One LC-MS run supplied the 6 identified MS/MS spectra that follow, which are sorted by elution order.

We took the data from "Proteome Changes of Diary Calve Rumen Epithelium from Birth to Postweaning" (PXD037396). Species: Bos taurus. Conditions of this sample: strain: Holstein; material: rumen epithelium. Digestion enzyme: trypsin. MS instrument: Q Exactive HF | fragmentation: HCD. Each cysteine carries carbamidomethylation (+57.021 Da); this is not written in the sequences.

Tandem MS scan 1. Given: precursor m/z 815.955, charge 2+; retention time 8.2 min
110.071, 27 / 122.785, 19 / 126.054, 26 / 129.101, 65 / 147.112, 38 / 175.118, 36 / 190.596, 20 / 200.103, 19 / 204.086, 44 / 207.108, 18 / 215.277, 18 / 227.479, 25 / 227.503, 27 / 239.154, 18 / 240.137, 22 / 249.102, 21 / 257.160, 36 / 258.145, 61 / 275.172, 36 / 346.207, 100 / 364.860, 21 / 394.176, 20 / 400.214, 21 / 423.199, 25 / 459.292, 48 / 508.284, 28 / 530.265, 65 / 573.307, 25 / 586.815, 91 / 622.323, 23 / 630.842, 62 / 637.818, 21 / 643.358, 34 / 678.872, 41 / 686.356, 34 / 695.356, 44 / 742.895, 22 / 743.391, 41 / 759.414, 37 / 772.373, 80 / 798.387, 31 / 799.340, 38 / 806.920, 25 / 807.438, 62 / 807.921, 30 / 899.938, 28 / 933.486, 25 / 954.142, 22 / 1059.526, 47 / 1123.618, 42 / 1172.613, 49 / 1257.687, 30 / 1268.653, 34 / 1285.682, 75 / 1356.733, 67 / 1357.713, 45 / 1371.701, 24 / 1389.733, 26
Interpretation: IKEHGTHQQLLAQK
Estimated probability: 0.99
Competing matches: none
Annotation:
110.071, 27 (imm H) / 122.785, 19 (?) / 126.054, 26 (?) / 129.101, 65 (y1-H2O) / 147.112, 38 (y1) / 175.118, 36 (?) / 190.596, 20 (?) / 200.103, 19 (AQ internal) / 204.086, 44 (?) / 207.108, 18 (?) / 215.277, 18 (?) / 227.479, 25 (?) / 227.503, 27 (?) / 239.154, 18 (?) / 240.137, 22 (?) / 249.102, 21 (?) / 257.160, 36 (y2-H2O) / 258.145, 61 (y2-NH3) / 275.172, 36 (y2) / 346.207, 100 (y3) / 364.860, 21 (?) / 394.176, 20 (?) / 400.214, 21 (?) / 423.199, 25 (?) / 459.292, 48 (y4) / 508.284, 28 (b4) / 530.265, 65 (b9^2) / 573.307, 25 (?) / 586.815, 91 (b10^2) / 622.323, 23 (y11-NH3^2) / 630.842, 62 (y11^2) / 637.818, 21 (?) / 643.358, 34 (b11^2) / 678.872, 41 (b12^2) / 686.356, 34 (y12-H2O^2) / 695.356, 44 (y12^2) / 742.895, 22 (b13^2) / 743.391, 41 (?) / 759.414, 37 (y13^2) / 772.373, 80 (?) / 798.387, 31 (?) / 799.340, 38 (?) / 806.920, 25 (?) / 807.438, 62 (prec-NH3^2) / 807.921, 30 (?) / 899.938, 28 (?) / 933.486, 25 (?) / 954.142, 22 (?) / 1059.526, 47 (b9) / 1123.618, 42 (y10) / 1172.613, 49 (b10) / 1257.687, 30 (?) / 1268.653, 34 (b11-NH3) / 1285.682, 75 (b11) / 1356.733, 67 (b12) / 1357.713, 45 (?) / 1371.701, 24 (y12-H2O) / 1389.733, 26 (y12)

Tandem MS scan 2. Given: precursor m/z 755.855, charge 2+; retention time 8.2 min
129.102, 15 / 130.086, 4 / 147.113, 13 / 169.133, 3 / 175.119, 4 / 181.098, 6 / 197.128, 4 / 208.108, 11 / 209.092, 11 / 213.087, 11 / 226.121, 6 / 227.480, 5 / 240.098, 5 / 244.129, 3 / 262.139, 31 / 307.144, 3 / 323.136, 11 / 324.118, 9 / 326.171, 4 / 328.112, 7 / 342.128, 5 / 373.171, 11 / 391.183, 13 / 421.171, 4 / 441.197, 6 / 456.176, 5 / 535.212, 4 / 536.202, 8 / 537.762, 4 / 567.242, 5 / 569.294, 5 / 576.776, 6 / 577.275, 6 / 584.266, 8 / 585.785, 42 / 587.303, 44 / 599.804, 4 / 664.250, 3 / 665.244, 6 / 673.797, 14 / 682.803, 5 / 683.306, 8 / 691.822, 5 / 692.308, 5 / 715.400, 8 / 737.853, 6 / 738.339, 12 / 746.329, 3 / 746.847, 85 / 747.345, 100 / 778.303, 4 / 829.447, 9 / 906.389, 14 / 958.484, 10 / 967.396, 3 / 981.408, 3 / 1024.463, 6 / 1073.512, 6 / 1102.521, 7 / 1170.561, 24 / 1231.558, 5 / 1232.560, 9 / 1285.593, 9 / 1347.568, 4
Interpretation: QPDPDENKPVEDK
Estimated probability: 0.99
Competing matches: none
Annotation:
129.102, 15 (y1-H2O) / 130.086, 4 (y1-NH3) / 147.113, 13 (y1) / 169.133, 3 (PV-CO internal) / 175.119, 4 (?) / 181.098, 6 (?) / 197.128, 4 (PV internal) / 208.108, 11 (b2-H2O) / 209.092, 11 (b2-NH3) / 213.087, 11 (PD internal) / 226.121, 6 (b2) / 227.480, 5 (?) / 240.098, 5 (?) / 244.129, 3 (y2-H2O) / 262.139, 31 (y2) / 307.144, 3 (?) / 323.136, 11 (b3-H2O) / 324.118, 9 (b3-NH3) / 326.171, 4 (PVE internal) / 328.112, 7 (DPD internal) / 342.128, 5 (PDE internal) / 373.171, 11 (y3-H2O) / 391.183, 13 (y3) / 421.171, 4 (b4-NH3) / 441.197, 6 (PVED internal) / 456.176, 5 (PDEN internal) / 535.212, 4 (b5-H2O) / 536.202, 8 (b5-NH3) / 537.762, 4 (?) / 567.242, 5 (?) / 569.294, 5 (y5-H2O) / 576.776, 6 (y10-H2O^2) / 577.275, 6 (y10-NH3^2) / 584.266, 8 (PDENK internal) / 585.785, 42 (y10^2) / 587.303, 44 (y5) / 599.804, 4 (?) / 664.250, 3 (b6-H2O) / 665.244, 6 (b6-NH3) / 673.797, 14 (b12-H2O^2) / 682.803, 5 (b12^2) / 683.306, 8 (y12-NH3^2) / 691.822, 5 (y12^2) / 692.308, 5 (?) / 715.400, 8 (y6) / 737.853, 6 (?) / 738.339, 12 (?) / 746.329, 3 (?) / 746.847, 85 (prec-H2O^2) / 747.345, 100 (prec-NH3^2) / 778.303, 4 (b7-H2O) / 829.447, 9 (y7) / 906.389, 14 (b8-H2O) / 958.484, 10 (y8) / 967.396, 3 (?) / 981.408, 3 (?) / 1024.463, 6 (?) / 1073.512, 6 (y9) / 1102.521, 7 (b10-H2O) / 1170.561, 24 (y10) / 1231.558, 5 (b11-H2O) / 1232.560, 9 (?) / 1285.593, 9 (y11) / 1347.568, 4 (b12-NH3)

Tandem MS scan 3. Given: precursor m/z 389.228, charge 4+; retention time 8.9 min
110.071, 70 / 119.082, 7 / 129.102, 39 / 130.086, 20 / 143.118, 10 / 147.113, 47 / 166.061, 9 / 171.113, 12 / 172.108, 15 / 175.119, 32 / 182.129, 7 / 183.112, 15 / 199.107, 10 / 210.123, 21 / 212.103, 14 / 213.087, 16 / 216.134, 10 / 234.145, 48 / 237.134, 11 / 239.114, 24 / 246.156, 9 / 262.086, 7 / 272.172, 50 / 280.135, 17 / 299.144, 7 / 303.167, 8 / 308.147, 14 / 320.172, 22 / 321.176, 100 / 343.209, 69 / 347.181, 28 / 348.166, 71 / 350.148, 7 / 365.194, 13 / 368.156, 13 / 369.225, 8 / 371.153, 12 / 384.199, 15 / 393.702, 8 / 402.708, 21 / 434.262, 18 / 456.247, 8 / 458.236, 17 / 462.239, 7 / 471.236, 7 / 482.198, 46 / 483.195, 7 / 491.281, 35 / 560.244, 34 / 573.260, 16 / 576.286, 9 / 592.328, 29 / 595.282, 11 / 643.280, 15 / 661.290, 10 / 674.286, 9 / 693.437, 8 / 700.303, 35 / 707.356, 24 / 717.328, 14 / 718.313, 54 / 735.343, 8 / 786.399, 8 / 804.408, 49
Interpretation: KGHAAPTPTPVKPPR
Estimated probability: 0.90
Competing matches: none
Annotation:
110.071, 70 (imm H) / 119.082, 7 (?) / 129.102, 39 (?) / 130.086, 20 (?) / 143.118, 10 (?) / 147.113, 47 (?) / 166.061, 9 (?) / 171.113, 12 (?) / 172.108, 15 (?) / 175.119, 32 (y1) / 182.129, 7 (?) / 183.112, 15 (?) / 199.107, 10 (?) / 210.123, 21 (?) / 212.103, 14 (?) / 213.087, 16 (?) / 216.134, 10 (?) / 234.145, 48 (?) / 237.134, 11 (?) / 239.114, 24 (?) / 246.156, 9 (?) / 262.086, 7 (?) / 272.172, 50 (y2) / 280.135, 17 (?) / 299.144, 7 (?) / 303.167, 8 (?) / 308.147, 14 (?) / 320.172, 22 (b10^3) / 321.176, 100 (?) / 343.209, 69 (?) / 347.181, 28 (?) / 348.166, 71 (?) / 350.148, 7 (?) / 365.194, 13 (?) / 368.156, 13 (?) / 369.225, 8 (y3) / 371.153, 12 (?) / 384.199, 15 (?) / 393.702, 8 (?) / 402.708, 21 (?) / 434.262, 18 (?) / 456.247, 8 (?) / 458.236, 17 (?) / 462.239, 7 (?) / 471.236, 7 (?) / 482.198, 46 (?) / 483.195, 7 (?) / 491.281, 35 (?) / 560.244, 34 (?) / 573.260, 16 (?) / 576.286, 9 (?) / 592.328, 29 (?) / 595.282, 11 (?) / 643.280, 15 (?) / 661.290, 10 (?) / 674.286, 9 (?) / 693.437, 8 (y6) / 700.303, 35 (?) / 707.356, 24 (?) / 717.328, 14 (?) / 718.313, 54 (?) / 735.343, 8 (?) / 786.399, 8 (?) / 804.408, 49 (?)
Probably mixed in: QVHPDTGISSK, 3+, precursor 390.20. Ions: 147.11 (y1); 234.15 (y2); 321.18 (y3); 365.19 (b3); 434.26 (y4); 491.28 (y5); 592.33 (y6); 707.36 (y7); 735.34 (b7); 804.41 (y8)

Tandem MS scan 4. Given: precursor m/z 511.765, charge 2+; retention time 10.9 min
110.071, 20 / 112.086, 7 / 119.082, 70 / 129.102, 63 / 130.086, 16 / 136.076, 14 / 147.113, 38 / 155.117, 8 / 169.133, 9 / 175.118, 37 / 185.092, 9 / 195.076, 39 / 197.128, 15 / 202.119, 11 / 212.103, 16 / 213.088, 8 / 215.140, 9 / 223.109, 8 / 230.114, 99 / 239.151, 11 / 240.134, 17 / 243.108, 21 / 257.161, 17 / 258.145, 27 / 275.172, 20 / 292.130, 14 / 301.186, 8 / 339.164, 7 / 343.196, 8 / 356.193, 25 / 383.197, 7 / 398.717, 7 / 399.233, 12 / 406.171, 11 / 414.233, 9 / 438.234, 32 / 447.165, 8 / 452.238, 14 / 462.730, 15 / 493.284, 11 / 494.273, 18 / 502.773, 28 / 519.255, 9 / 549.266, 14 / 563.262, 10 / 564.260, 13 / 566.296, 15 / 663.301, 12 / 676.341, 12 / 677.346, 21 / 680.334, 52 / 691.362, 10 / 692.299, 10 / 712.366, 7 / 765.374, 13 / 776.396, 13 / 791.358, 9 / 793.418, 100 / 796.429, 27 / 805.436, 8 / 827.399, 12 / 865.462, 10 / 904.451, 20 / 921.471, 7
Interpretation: TQLNQYQK
Estimated probability: 0.99
Competing matches: none
Annotation:
110.071, 20 (?) / 112.086, 7 (?) / 119.082, 70 (?) / 129.102, 63 (y1-H2O) / 130.086, 16 (y1-NH3) / 136.076, 14 (imm Y) / 147.113, 38 (y1) / 155.117, 8 (?) / 169.133, 9 (?) / 175.118, 37 (?) / 185.092, 9 (?) / 195.076, 39 (?) / 197.128, 15 (?) / 202.119, 11 (a2) / 212.103, 16 (b2-H2O) / 213.088, 8 (b2-NH3) / 215.140, 9 (?) / 223.109, 8 (?) / 230.114, 99 (b2) / 239.151, 11 (?) / 240.134, 17 (?) / 243.108, 21 (NQ internal) / 257.161, 17 (y2-H2O) / 258.145, 27 (y2-NH3) / 275.172, 20 (y2) / 292.130, 14 (QY internal) / 301.186, 8 (?) / 339.164, 7 (?) / 343.196, 8 (b3) / 356.193, 25 (QLN internal) / 383.197, 7 (?) / 398.717, 7 (?) / 399.233, 12 (?) / 406.171, 11 (NQY internal) / 414.233, 9 (?) / 438.234, 32 (y3) / 447.165, 8 (?) / 452.238, 14 (?) / 462.730, 15 (?) / 493.284, 11 (?) / 494.273, 18 (?) / 502.773, 28 (?) / 519.255, 9 (LNQY internal) / 549.266, 14 (y4-NH3) / 563.262, 10 (?) / 564.260, 13 (?) / 566.296, 15 (y4) / 663.301, 12 (y5-NH3) / 676.341, 12 (?) / 677.346, 21 (?) / 680.334, 52 (y5) / 691.362, 10 (?) / 692.299, 10 (?) / 712.366, 7 (?) / 765.374, 13 (?) / 776.396, 13 (y6-NH3) / 791.358, 9 (?) / 793.418, 100 (y6) / 796.429, 27 (?) / 805.436, 8 (?) / 827.399, 12 (?) / 865.462, 10 (?) / 904.451, 20 (y7-NH3) / 921.471, 7 (y7)

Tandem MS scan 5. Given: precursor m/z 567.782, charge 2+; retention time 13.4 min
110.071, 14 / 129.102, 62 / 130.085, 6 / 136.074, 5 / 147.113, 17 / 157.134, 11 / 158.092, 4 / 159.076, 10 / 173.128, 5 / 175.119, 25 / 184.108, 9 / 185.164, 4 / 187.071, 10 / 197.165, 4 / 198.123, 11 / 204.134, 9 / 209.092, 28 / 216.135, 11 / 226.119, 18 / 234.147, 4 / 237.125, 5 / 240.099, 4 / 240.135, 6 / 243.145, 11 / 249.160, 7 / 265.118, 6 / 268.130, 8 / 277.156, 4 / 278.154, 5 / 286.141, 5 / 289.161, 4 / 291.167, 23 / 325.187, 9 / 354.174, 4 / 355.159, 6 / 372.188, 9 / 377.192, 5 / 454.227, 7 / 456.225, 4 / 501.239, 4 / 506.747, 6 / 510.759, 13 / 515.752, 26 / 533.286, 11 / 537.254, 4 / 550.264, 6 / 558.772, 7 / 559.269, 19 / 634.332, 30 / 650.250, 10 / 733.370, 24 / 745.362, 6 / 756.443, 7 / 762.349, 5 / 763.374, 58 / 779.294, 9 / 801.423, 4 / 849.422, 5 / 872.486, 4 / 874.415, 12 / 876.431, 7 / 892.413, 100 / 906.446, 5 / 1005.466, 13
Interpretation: DASKPVQMMK
Estimated probability: 0.90
Competing matches: none
Annotation:
110.071, 14 (?) / 129.102, 62 (y1-H2O) / 130.085, 6 (y1-NH3) / 136.074, 5 (?) / 147.113, 17 (y1) / 157.134, 11 (?) / 158.092, 4 (?) / 159.076, 10 (a2) / 173.128, 5 (?) / 175.119, 25 (?) / 184.108, 9 (?) / 185.164, 4 (?) / 187.071, 10 (b2) / 197.165, 4 (?) / 198.123, 11 (?) / 204.134, 9 (?) / 209.092, 28 (?) / 216.135, 11 (?) / 226.119, 18 (?) / 234.147, 4 (?) / 237.125, 5 (?) / 240.099, 4 (?) / 240.135, 6 (?) / 243.145, 11 (?) / 249.160, 7 (?) / 265.118, 6 (?) / 268.130, 8 (?) / 277.156, 4 (?) / 278.154, 5 (y2) / 286.141, 5 (?) / 289.161, 4 (?) / 291.167, 23 (?) / 325.187, 9 (?) / 354.174, 4 (?) / 355.159, 6 (?) / 372.188, 9 (?) / 377.192, 5 (?) / 454.227, 7 (?) / 456.225, 4 (?) / 501.239, 4 (?) / 506.747, 6 (?) / 510.759, 13 (?) / 515.752, 26 (?) / 533.286, 11 (?) / 537.254, 4 (y4) / 550.264, 6 (?) / 558.772, 7 (?) / 559.269, 19 (prec-NH3^2) / 634.332, 30 (?) / 650.250, 10 (?) / 733.370, 24 (y6) / 745.362, 6 (?) / 756.443, 7 (?) / 762.349, 5 (?) / 763.374, 58 (?) / 779.294, 9 (?) / 801.423, 4 (?) / 849.422, 5 (?) / 872.486, 4 (?) / 874.415, 12 (?) / 876.431, 7 (?) / 892.413, 100 (?) / 906.446, 5 (?) / 1005.466, 13 (?)

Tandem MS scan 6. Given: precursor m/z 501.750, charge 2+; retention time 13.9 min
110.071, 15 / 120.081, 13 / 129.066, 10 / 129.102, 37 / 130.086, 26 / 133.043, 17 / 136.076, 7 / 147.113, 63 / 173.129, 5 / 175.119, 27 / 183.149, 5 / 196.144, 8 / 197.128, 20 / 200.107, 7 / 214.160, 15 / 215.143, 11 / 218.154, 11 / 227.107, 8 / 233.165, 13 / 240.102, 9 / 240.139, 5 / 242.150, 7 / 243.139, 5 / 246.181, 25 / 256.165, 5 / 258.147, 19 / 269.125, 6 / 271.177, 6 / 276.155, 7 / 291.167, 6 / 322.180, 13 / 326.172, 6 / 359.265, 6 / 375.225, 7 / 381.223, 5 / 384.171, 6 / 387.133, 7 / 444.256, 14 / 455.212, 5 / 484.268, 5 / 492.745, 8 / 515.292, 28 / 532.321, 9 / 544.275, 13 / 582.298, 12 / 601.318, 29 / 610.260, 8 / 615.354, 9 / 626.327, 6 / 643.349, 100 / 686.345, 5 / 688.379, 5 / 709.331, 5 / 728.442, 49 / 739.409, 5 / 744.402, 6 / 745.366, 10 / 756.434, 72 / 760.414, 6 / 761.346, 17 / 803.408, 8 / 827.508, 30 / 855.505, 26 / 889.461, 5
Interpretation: QICPEVEK
Estimated probability: 0.99
Competing matches: none
Annotation:
110.071, 15 (?) / 120.081, 13 (?) / 129.066, 10 (?) / 129.102, 37 (y1-H2O) / 130.086, 26 (y1-NH3) / 133.043, 17 (imm C(cam)) / 136.076, 7 (?) / 147.113, 63 (y1) / 173.129, 5 (?) / 175.119, 27 (?) / 183.149, 5 (?) / 196.144, 8 (?) / 197.128, 20 (?) / 200.107, 7 (?) / 214.160, 15 (?) / 215.143, 11 (?) / 218.154, 11 (?) / 227.107, 8 (?) / 233.165, 13 (?) / 240.102, 9 (?) / 240.139, 5 (?) / 242.150, 7 (b2) / 243.139, 5 (?) / 246.181, 25 (?) / 256.165, 5 (?) / 258.147, 19 (y2-H2O) / 269.125, 6 (?) / 271.177, 6 (?) / 276.155, 7 (y2) / 291.167, 6 (?) / 322.180, 13 (?) / 326.172, 6 (PEV internal) / 359.265, 6 (?) / 375.225, 7 (y3) / 381.223, 5 (?) / 384.171, 6 (b3-H2O) / 387.133, 7 (CPE internal) / 444.256, 14 (?) / 455.212, 5 (PEVE internal) / 484.268, 5 (?) / 492.745, 8 (prec-H2O^2) / 515.292, 28 (?) / 532.321, 9 (?) / 544.275, 13 (?) / 582.298, 12 (?) / 601.318, 29 (y5) / 610.260, 8 (b5-H2O) / 615.354, 9 (?) / 626.327, 6 (?) / 643.349, 100 (?) / 686.345, 5 (?) / 688.379, 5 (?) / 709.331, 5 (b6-H2O) / 728.442, 49 (?) / 739.409, 5 (?) / 744.402, 6 (?) / 745.366, 10 (?) / 756.434, 72 (?) / 760.414, 6 (?) / 761.346, 17 (y6) / 803.408, 8 (?) / 827.508, 30 (?) / 855.505, 26 (?) / 889.461, 5 (?)